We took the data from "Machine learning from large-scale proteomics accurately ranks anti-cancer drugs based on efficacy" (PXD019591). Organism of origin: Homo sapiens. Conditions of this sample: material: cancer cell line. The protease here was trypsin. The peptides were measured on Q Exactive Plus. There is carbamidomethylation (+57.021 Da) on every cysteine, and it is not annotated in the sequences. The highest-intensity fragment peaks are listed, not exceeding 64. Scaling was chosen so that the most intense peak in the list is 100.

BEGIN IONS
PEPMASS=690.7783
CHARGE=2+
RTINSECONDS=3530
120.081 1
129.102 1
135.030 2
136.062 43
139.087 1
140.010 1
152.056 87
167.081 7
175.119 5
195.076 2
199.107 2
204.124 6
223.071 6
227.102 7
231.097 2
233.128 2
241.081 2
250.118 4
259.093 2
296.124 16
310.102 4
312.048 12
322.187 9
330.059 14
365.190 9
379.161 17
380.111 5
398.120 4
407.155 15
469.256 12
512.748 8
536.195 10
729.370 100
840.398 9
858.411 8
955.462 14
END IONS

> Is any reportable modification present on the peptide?
Yes. On the peptide: phosphorylation on S3.

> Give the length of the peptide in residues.
Peptide length = 10 residues.

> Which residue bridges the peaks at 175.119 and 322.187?
The distance between the peaks is 147.068, which fits the residue mass of phenylalanine (F), 147.068.

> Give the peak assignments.
175.119 y1; 322.187 y2; 469.256 y3; 729.370 y5; 365.190 y5^2+; 858.411 y6; 955.462 y7; 259.093 b2; 840.398 y6-18; 512.748 y8-98^2+; 241.081 b2-18; 231.097 a2; 199.107 internal PE-28; 227.102 internal PE; 120.081 imm. F

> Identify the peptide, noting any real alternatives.
EES(+79.97)PEPYFFR
Confidence: high
Alternative assignments: none

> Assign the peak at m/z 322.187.
Ion: y2. m/z: 322.187. Corresponds to the last 2 residues (FR), charge 1+.

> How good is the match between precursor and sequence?
Calculated m/z 690.7790 implies an error of -1.1 ppm.